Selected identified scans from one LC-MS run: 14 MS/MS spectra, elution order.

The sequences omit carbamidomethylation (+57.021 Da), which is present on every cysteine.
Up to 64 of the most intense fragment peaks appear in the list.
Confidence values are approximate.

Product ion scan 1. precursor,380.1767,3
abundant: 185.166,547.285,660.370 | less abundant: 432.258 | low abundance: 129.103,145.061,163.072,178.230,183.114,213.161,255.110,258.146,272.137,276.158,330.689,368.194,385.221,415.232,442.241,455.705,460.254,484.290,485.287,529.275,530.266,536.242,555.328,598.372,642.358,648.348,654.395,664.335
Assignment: EVDMKEMEK (0.85)
Modified residues: none
Calculated mass: 1137.5046 Da
Precursor mass error: +3.2 ppm
Cleavages seen: 4 of 8
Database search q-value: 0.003
Observed mass: 1137.508 Da
Peptide ends: one end was not made by the enzyme
Residues the ladder does not order: E1-V2, D3-M4, E6-M7, E8-K9
Annotation:
129.103,y1-H2O
664.335,y5
536.242,y4
455.705,y7++
276.158,y2
258.146,y2-H2O

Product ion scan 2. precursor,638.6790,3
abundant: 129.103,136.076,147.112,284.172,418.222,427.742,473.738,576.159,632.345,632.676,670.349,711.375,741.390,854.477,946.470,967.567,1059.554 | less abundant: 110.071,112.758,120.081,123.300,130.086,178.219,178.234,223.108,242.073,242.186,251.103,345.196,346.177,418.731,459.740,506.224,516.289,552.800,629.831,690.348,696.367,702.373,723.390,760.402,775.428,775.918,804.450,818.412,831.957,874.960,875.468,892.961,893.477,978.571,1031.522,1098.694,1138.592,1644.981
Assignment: YSLKPNDQILAEEKHK with an M+1 precursor (0.99)
Modified residues: none
Calculated mass: 1912.0054 Da
Cleavages seen: 11 of 15
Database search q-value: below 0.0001
Observed mass: 1913.015 Da (M+1 peak)
Residues the ladder does not order: P5-D7, E12-K14
Annotation:
854.477,y7
946.470,b8
741.390,y6
129.103,y1-H2O
711.375,y12++
473.738,b8++
136.076,Imm-Y
1059.554,b9
284.172,y2
632.676,prec-NH3+++
427.742,y7++
670.349,y5
967.567,y8
632.345,prec-H2O+++
147.112,y1
875.468,y15++
251.103,b2
702.373,y12-H2O++
223.108,a2
775.428,y13++
418.731,y7-H2O++
831.957,y14++
818.412,b7
346.177,b3-H2O
723.390,y6-H2O
242.186,int LK
130.086,y1-NH3
874.960,b15-H2O++
110.071,Imm-H

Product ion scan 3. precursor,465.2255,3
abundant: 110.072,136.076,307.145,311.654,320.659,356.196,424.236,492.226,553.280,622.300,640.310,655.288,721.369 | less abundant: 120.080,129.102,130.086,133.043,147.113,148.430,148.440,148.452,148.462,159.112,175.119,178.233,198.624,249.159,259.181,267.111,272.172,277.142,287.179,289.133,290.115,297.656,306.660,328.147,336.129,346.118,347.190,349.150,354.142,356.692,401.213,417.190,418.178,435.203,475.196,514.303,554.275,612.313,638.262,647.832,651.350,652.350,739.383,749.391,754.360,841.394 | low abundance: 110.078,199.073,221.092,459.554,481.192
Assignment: [+26.0157]-IFHESVYGQCK (0.90)
Modified residues: an acetaldehyde adduct on the N-terminus
Calculated mass: 1392.6496 Da
Precursor mass error: +3.6 ppm
Cleavages seen: 9 of 10
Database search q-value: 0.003
Observed mass: 1392.655 Da
Residues the ladder does not order: I1-F2
Annotation:
492.226,y4
655.288,y5
136.076,Imm-Y
640.310,b5
320.659,b5++
307.145,y2
622.300,b5-H2O
311.654,b5-H2O++
424.236,b3
721.369,b6-H2O
553.280,b4
110.072,Imm-H
277.142,b4++
754.360,y6
328.147,y5++
418.178,y3-NH3
475.196,y4-NH3
354.142,int HES
147.113,y1
336.129,int HES-H2O
417.190,y3-H2O
349.150,int YGQ
259.181,a2
289.133,y2-H2O
129.102,y1-H2O
841.394,y7
346.118,int GQC
133.043,Imm-C(cam)
287.179,b2
435.203,y3
638.262,y5-NH3
120.080,Imm-F
739.383,b6
267.111,int HE
290.115,y2-NH3
130.086,y1-NH3
612.313,a5
221.092,int YG
459.554,prec-NH3+++

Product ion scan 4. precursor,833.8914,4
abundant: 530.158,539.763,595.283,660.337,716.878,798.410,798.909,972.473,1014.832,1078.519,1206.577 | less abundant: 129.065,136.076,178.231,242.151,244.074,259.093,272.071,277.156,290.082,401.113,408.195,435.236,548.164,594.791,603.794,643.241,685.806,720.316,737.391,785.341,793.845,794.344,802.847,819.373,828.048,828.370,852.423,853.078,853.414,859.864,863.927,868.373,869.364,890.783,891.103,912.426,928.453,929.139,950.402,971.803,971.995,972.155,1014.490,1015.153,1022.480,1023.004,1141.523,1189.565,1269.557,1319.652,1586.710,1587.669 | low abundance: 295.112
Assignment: ECEEIIRNGGETSEMYLIQPEDSSKPYR with an M+2 precursor (0.99)
Modified residues: only the fixed ones
Calculated mass: 3329.5180 Da
Cleavages seen: 14 of 27
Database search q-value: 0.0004
Observed mass: 3331.536 Da (M+2 peak)
Residues the ladder does not order: E1-C2, R7-E11, T12-S13, P20-E21, S23-K25, P26-R28
Annotation:
1078.519,y9
539.763,y9++
798.909,y13++ isotope
798.410,y13++
660.337,y11++
595.283,y10-NH3++
1014.832,y26+++ isotope
1206.577,y10
716.878,y12++
530.158,b4-H2O
928.453,y15++
863.927,y14++
272.071,b2-H2O
853.414,y22+++ isotope
603.794,y10++
594.791,y10-H2O++
643.241,b5-H2O
1014.490,y26+++
1269.557,b11-H2O
136.076,Imm-Y
1319.652,y11
290.082,b2
401.113,b3-H2O
435.236,y3
1022.480,y17++
242.151,int IQ
794.344,b14-NH3++
408.195,int MYL
685.806,b12-H2O++
853.078,y22+++
737.391,y6
802.847,b14++
259.093,int EE
548.164,b4
793.845,b14-H2O++
1189.565,y10-NH3
868.373,b15++
912.426,b7-H2O
859.864,b15-NH3++
277.156,int YL
852.423,y7
1587.669,b14-NH3
295.112,int MY

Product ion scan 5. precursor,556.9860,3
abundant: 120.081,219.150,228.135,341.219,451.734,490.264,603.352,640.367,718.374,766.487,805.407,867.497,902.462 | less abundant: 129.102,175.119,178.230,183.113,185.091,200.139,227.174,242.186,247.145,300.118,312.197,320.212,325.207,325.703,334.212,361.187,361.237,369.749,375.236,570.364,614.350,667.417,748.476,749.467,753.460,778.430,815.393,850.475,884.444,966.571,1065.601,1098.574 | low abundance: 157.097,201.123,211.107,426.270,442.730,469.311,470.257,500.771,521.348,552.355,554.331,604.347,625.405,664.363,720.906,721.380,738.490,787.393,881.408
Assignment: LNLKTPVPSDIDISR with an M+1 precursor (0.99)
Modified residues: none
Calculated mass: 1666.9254 Da
Cleavages seen: 12 of 14
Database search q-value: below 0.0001
Observed mass: 1667.936 Da (M+1 peak)
Residues the ladder does not order: L1-N2, I13-S14
Annotation:
902.462,y8
451.734,y8++
805.407,y7
766.487,b7
341.219,b3
718.374,y6
490.264,y4
228.135,b2
603.352,y5
334.212,b6++
375.236,y3
570.364,b5
748.476,b7-H2O
884.444,y8-H2O
325.207,b6-H2O++
1098.574,y10
300.118,int PSD
200.139,a2
749.467,b7-NH3
325.703,b6-NH3++
175.119,y1
667.417,b6
185.091,int PS
242.186,int LK
1065.601,b10
183.113,int IS-H2O
664.363,y12++
720.906,y13++
157.097,int PS-CO
552.355,b5-H2O
442.730,y8-H2O++
426.270,int KTPV
469.311,b4
211.107,b2-NH3
738.490,a7
787.393,y7-H2O
201.123,int IS

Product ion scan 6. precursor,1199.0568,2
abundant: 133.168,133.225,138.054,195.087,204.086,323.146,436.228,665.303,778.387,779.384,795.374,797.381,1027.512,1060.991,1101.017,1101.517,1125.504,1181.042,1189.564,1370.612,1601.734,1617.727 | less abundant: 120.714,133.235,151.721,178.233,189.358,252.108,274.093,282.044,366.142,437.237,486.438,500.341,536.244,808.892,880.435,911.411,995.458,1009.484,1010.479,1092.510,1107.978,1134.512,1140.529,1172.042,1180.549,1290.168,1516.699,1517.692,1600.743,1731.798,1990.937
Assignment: GHGAINDLTFTEEVDMKEMEK with an M+3 precursor (0.90)
Modified residues: none
Calculated mass: 2393.0879 Da
Cleavages seen: 9 of 20
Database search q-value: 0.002
Observed mass: 2396.099 Da (M+3 peak)
Residues the ladder does not order: G1-H2, N6-D7, T9-E13, V14-D15, M16-K17, E18-K21
Annotation:
436.228,b5
665.303,b7
795.374,y6
323.146,b4
195.087,b2
779.384,b8 isotope
778.387,b8
1010.479,y8 isotope
536.244,y4
1009.484,y8
252.108,b3

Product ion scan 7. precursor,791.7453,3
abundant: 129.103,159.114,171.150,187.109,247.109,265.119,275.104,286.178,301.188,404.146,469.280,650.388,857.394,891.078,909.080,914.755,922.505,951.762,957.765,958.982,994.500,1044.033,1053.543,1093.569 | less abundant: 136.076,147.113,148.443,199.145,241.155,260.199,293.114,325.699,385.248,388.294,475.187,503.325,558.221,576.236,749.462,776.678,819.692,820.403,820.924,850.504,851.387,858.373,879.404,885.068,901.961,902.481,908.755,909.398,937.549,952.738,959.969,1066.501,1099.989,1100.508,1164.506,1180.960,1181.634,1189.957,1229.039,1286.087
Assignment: SVVVANYEESIKMPINEPAPGK with an M+1 precursor (0.99)
Modified residues: none
Calculated mass: 2371.2093 Da
Cleavages seen: 11 of 21
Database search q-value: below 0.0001
Observed mass: 2372.214 Da (M+1 peak)
Residues the ladder does not order: S1-V2, Y7-I11, P14-E17, P18-A19, P20-G21
Annotation:
994.500,y18++
1044.033,y19++
1093.569,y20++
159.114,a2
187.109,b2
286.178,b3
265.119,int YE-CO
922.505,y9
275.104,int YE-H2O
958.982,y17++
301.188,y3
1053.543,y10
469.280,y5
129.103,y1-H2O
171.150,int VV-CO
136.076,Imm-Y
293.114,int YE
1181.634,y11
199.145,int VV
901.961,y16++
147.113,y1
385.248,b4

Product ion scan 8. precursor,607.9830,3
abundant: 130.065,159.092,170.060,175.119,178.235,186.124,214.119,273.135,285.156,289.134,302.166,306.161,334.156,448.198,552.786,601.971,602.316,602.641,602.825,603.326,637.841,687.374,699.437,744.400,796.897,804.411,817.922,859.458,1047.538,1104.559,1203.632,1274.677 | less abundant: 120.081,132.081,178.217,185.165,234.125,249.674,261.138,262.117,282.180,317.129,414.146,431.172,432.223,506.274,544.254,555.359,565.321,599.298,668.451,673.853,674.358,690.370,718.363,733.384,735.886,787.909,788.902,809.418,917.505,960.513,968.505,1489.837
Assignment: WFNVAVGSTCPWLKR with an M+1 precursor (0.99)
Modified residues: only the fixed ones
Calculated mass: 1819.9192 Da
Cleavages seen: 11 of 14
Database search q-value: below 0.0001
Observed mass: 1820.927 Da (M+1 peak)
Residues the ladder does not order: P11-K14
Annotation:
1104.559,y9
637.841,y11++
744.400,y13++
699.437,y5
306.161,a2
159.092,Imm-W
602.316,y10++
817.922,y14++
601.971,prec-NH3+++
552.786,y9++
334.156,b2
687.374,y12++
285.156,int NVA
1203.632,y10
448.198,b3
214.119,int NV
186.124,int NV-CO
859.458,y6
175.119,y1
1274.677,y11
1047.538,y8
960.513,y7
431.172,b3-NH3
234.125,int FN-CO
120.081,Imm-F
735.886,y13-NH3++
809.418,y14-NH3++
432.223,int FNVA
262.117,int FN

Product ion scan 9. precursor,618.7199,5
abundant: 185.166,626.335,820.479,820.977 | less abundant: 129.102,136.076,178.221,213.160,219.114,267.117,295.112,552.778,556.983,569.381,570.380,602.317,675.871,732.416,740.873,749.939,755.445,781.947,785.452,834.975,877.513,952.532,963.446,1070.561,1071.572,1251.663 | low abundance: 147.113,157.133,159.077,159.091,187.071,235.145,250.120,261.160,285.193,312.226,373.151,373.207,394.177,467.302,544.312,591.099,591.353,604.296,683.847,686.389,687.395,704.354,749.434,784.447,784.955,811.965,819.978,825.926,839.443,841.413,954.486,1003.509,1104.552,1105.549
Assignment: GEWIKPGAIVIDCGINYVTDDTKPN[+0.9840]GKK (0.90)
Modified residues: deamidation on N25
Calculated mass: 3088.5539 Da
Precursor mass error: +3.0 ppm
Cleavages seen: 14 of 27
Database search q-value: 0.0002
Observed mass: 3088.563 Da
Residues the ladder does not order: G1-E2, I4-A8, V10-I11, G14-I15, D20-K23, P24-K27
Annotation:
136.076,Imm-Y
740.873,y13++
552.778,y10++
602.317,y11++
129.102,y1-H2O
755.445,y7-H2O
963.446,y17++
952.532,b9
159.091,Imm-W
683.847,y12++
839.443,b8
147.113,y1
825.926,y15++
544.312,y5
159.077,a2
187.071,b2
1003.509,y9
1105.549,y10 isotope
1104.552,y10
604.296,y16+++
373.151,b3

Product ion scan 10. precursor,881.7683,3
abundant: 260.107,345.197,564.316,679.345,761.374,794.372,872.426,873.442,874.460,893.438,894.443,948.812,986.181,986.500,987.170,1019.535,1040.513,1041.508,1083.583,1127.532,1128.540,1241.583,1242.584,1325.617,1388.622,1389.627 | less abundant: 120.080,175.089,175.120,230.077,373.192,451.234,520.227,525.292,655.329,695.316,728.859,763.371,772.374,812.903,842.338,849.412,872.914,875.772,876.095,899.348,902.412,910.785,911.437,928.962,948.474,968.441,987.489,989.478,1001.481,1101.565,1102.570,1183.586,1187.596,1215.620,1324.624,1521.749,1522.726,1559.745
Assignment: TILDDLRTEDHFSVVDFN[+0.9840]HNVR (0.85)
Modified residues: deamidation on N18
Calculated mass: 2642.2725 Da
Precursor mass error: +4.0 ppm
Cleavages seen: 9 of 21
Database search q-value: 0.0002
Observed mass: 2642.283 Da
Residues the ladder does not order: T1-H11, F17-N18, N20-V21
Annotation:
1041.508,b9-NH3 isotope
1040.513,b9-NH3
1128.540,b19++
1187.596,y10
876.095,prec-NH3+++
525.292,y4
772.374,b13++
175.120,y1
728.859,b12++
655.329,b11++
812.903,b14-H2O++
928.962,b16++
875.772,prec-H2O+++
120.080,Imm-F
763.371,b13-H2O++
1001.481,y8
902.412,y7

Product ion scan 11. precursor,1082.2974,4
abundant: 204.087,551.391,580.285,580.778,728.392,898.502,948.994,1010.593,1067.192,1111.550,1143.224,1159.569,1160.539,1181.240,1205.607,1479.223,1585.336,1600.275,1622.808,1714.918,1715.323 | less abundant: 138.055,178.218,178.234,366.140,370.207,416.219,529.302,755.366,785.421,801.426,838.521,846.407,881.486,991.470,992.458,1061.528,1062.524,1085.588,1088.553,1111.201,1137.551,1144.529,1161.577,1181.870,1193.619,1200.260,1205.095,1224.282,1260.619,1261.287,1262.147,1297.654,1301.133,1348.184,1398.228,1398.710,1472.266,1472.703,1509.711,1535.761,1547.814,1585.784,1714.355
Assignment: AISTGVQAGIPMPCFTTALSFYDGYRHEMLPANLIQAQR with an M+1 precursor (0.90)
Modified residues: only the fixed ones
Calculated mass: 4324.1231 Da
Cleavages seen: 10 of 38
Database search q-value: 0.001
Observed mass: 4325.160 Da (M+1 peak)
Residues the ladder does not order: A1-V6, Q7-A8, P11-M12, P13-F15, T16-L19, F21-D23, G24-L30, P31-R39
Annotation:
1143.224,y29+++
1067.192,y27+++
1600.275,y27++
1205.607,y20++ isotope
948.994,y16++
898.502,b10
728.392,b8
1010.593,y9
1205.095,y20++
1161.577,y19++
529.302,b6
785.421,b9
1714.355,y29++
1398.228,y24++
881.486,b10-NH3

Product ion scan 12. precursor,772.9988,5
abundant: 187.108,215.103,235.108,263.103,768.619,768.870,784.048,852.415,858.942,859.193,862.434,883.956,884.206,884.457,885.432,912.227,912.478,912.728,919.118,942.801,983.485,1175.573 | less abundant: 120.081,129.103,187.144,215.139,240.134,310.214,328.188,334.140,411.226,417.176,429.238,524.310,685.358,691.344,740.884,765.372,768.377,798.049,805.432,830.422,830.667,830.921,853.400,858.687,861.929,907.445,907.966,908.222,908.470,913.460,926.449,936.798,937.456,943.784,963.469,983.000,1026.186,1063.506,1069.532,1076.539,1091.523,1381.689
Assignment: DVLTIIEKPTGSKQPAGCLENQVSAFLEEICREK with an M+1 precursor (0.85)
Modified residues: only the fixed ones
Calculated mass: 3858.9496 Da
Cleavages seen: 14 of 33
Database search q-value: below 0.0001
Observed mass: 3859.958 Da (M+1 peak)
Residues the ladder does not order: D1-V2, I5-E7, P9-Q14, P15-A16, G17-C18, N21-Q22, S24-F26, E28-K34
Annotation:
187.108,a2
215.103,b2
983.485,y26+++
1175.573,y20++
862.434,y14++ isotope
784.048,y20+++
691.344,y11++
861.929,y14++
926.449,y15++
740.884,y12++
411.226,b4-H2O
1091.523,y18++
129.103,y1-H2O
963.469,y7
1381.689,y11
429.238,b4
120.081,Imm-F
328.188,b3
983.000,y16++
524.310,b5-H2O
1076.539,y8
1026.186,y27+++

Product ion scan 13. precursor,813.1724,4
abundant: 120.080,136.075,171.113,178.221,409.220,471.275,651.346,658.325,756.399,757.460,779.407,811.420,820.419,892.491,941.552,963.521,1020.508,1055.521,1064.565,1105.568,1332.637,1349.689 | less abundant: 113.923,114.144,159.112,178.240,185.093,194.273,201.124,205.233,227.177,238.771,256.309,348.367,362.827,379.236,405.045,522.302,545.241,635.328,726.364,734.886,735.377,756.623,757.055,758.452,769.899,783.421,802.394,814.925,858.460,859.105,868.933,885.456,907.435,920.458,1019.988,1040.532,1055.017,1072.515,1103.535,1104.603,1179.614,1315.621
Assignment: VAVCDIPPRGLSMAATFIGNNTAIQELFSR with an M+1 precursor (0.90)
Modified residues: only the fixed ones
Calculated mass: 3247.6482 Da
Cleavages seen: 13 of 29
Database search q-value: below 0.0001
Observed mass: 3248.660 Da (M+1 peak)
Residues the ladder does not order: V1-A2, V3-D5, P7-A15, F17-I18, G19-N21, F28-R30
Annotation:
892.491,y7
779.407,y6
963.521,y8
811.420,b16-H2O++
120.080,Imm-F
409.220,y3
651.346,y5
1349.689,y12
820.419,b16++
658.325,b6
1064.565,y9
171.113,b2
545.241,b5
769.899,b15++
522.302,y4

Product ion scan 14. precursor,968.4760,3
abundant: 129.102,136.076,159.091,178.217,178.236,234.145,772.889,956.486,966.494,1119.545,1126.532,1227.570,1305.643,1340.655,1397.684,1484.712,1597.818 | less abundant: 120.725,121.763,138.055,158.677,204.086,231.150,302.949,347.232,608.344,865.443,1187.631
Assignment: AETGKCPVLYWLSGLTCTEQNFISK with an M+1 precursor (0.99)
Modified residues: only the fixed ones
Calculated mass: 2901.4041 Da
Cleavages seen: 13 of 24
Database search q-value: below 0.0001
Observed mass: 2902.406 Da (M+1 peak)
Residues the ladder does not order: A1-L9, E19-Q20, N21-F22, S24-K25
Annotation:
1119.545,b10
1227.570,y10
1126.532,y9
956.486,b9
1484.712,y13
159.091,Imm-W
234.145,y2
966.494,y8
1397.684,y12
1340.655,y11
772.889,b14-H2O++
1305.643,b11
136.076,Imm-Y
1597.818,y14
129.102,y1-H2O
347.232,y3
608.344,y5
865.443,y7

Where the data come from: The digesting enzyme was trypsin. Measured on Orbitrap Fusion Lumos (HCD).